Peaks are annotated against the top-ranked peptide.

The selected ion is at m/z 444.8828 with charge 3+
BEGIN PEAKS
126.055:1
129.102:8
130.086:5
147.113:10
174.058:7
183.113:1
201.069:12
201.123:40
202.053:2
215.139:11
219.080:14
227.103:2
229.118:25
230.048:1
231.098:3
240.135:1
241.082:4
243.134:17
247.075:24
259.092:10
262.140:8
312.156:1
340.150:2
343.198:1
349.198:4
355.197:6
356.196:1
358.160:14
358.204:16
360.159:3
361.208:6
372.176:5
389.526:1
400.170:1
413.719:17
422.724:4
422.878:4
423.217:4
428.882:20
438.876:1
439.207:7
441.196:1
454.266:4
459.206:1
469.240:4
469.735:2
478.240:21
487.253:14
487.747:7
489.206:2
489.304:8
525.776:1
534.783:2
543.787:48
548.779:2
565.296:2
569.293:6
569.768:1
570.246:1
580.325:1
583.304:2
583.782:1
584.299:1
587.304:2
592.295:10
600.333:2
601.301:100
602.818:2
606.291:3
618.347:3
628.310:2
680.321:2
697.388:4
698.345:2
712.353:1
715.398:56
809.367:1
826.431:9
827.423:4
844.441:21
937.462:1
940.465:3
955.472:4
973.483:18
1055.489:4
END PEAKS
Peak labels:
- 147.11: y1
- 262.14: y2
- 361.21: y3
- 489.30: y4
- 618.35: y5
- 715.40: y6
- 358.20: y6 2+
- 844.44: y7
- 422.72: y7 2+
- 973.48: y8
- 543.79: y9 2+
- 601.30: y10 2+
- 247.08: b2
- 360.16: b3
- 489.21: b4
- 129.10: y1-H2O
- 130.09: y1-NH3
- 343.20: y3-H2O
- 600.33: y5-H2O
- 697.39: y6-H2O
- 349.20: y6-H2O 2+
- 826.43: y7-H2O
- 413.72: y7-H2O 2+
- 955.47: y8-H2O
- 478.24: y8-H2O 2+
- 534.78: y9-H2O 2+
- 592.30: y10-H2O 2+
- 219.08: a2
- 438.88: precursor-H2O 3+
- 439.21: precursor-NH3 3+
- 201.12: int(DL-CO)
- 215.14: int(LE-CO)
- 227.10: int(EP)
- 229.12: int(DL)
- 231.10: int(EE-CO)
- 241.08: int(EE-H2O)
- 243.13: int(LE)
- 259.09: int(EE)
- 340.15: int(DLE-H2O)
- 355.20: int(PEK)
- 358.16: int(DLE)
- 372.18: int(LEE)
- 454.27: int(PEKV)
- 569.29: int(PEKVD)
Putative peptide: MDLEEPEKVDK
ID confidence: very strong
Modifications: none
Monoisotopic mass: 1331.6279 Da
Error: -1.0 ppm
Bond coverage: 10 of 10
Stretches of unproven order: none

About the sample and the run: The fragmentation method was HCD. The peptides are synthetic standards.